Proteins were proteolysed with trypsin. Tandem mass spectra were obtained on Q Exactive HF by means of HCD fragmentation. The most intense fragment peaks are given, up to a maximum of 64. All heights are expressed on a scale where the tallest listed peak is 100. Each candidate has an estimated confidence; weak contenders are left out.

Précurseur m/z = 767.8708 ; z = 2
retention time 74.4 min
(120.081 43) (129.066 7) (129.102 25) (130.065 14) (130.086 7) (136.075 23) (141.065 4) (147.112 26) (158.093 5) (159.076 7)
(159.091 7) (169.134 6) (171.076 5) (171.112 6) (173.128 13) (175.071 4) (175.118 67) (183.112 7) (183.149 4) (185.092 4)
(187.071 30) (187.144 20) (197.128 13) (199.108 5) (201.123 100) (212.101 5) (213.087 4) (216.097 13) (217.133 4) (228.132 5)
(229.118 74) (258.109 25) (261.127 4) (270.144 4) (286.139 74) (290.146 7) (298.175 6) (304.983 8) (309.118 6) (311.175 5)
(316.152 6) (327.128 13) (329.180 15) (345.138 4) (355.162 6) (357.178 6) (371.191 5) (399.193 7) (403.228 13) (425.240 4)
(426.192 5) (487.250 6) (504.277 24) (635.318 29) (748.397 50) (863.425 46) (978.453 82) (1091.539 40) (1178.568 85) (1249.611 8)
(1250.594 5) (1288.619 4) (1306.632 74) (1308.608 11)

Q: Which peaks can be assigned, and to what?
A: a2 at 201.12, y10 at 1178.57, y8 at 978.45, b3 at 286.14, y12 at 1306.63, b2 at 229.12, y1 at 175.12, y6 at 748.40, y7 at 863.43, y9 at 1091.54, internal EG at 187.07, y5 at 635.32, internal EGA at 258.11, y4 at 504.28, a4 at 329.18, internal GAS at 216.10, y3 at 403.23, y11 at 1249.61, y2 at 290.15, internal AS at 159.08, internal GA at 129.07, b4 at 357.18, internal SLD at 316.15, y4-NH3 at 487.25, y1-NH3 at 158.09, b5-H2O at 426.19, internal EGAS at 345.14, internal AS-H2O at 141.07, y12-H2O at 1288.62

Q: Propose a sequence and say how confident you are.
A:
- VEGASLDDLMTLDR	very high, 99%

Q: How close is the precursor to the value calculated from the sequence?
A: m/z (calc) = 767.8745; error = -4.8 ppm.

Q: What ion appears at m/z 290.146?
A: The ion y2 accounts for m/z 290.146: the last 2 residues (DR), charge 1+.

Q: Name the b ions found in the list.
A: b2, b3 and b4.

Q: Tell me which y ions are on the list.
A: y1, y2, y3, y4, y5, y6, y7, y8, y9, y10, y11 and y12.